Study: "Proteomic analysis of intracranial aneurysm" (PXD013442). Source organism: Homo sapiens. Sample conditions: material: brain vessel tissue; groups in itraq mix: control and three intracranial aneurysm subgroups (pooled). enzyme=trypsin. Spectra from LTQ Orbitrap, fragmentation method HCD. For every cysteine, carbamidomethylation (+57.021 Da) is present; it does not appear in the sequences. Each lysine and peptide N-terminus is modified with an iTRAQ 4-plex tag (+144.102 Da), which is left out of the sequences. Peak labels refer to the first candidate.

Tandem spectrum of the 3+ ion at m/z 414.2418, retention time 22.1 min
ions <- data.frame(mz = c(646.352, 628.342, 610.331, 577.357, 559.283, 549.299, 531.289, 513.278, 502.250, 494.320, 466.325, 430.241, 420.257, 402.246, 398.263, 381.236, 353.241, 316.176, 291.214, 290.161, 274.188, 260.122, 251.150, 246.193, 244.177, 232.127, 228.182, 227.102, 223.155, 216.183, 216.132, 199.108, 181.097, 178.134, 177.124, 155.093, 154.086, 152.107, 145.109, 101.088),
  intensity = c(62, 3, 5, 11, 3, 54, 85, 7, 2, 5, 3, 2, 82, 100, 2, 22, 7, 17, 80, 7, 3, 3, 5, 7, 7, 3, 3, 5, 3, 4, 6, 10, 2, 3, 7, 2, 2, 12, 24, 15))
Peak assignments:
| m/z | ion |
|---|---|
| 291.214 | y_1 +K |
| 420.257 | y_2 +E |
| 549.299 | y_3 +E |
| 646.352 | y_4 +P |
| 244.177 | b_1 +V |
| 381.236 | b_2 +H |
| 494.320 | b_3 +L |
| 274.188 | y_1-17 |
| 402.246 | y_2-18 |
| 531.289 | y_3-18 |
| 628.342 | y_4-18 |
| 577.357 | b_4-18 |
| 216.183 | a_1 |
| 353.241 | a_2 |
| 466.325 | a_3 |
| 181.097 | int TP-18 |
| 199.108 | int TP |
| 223.155 | int HL-28 |
| 227.102 | int PE |
| 251.150 | int HL |
| 145.109 | tag ion |
Likeliest peptide: VHLTPEEK (confidence 0.99)
Chemical formula: C50[13C]6H93N13[15N]2O16 | Precursor mass error: -2.5 ppm | Matched intensity: 84% | Residues whose order the peaks leave open: none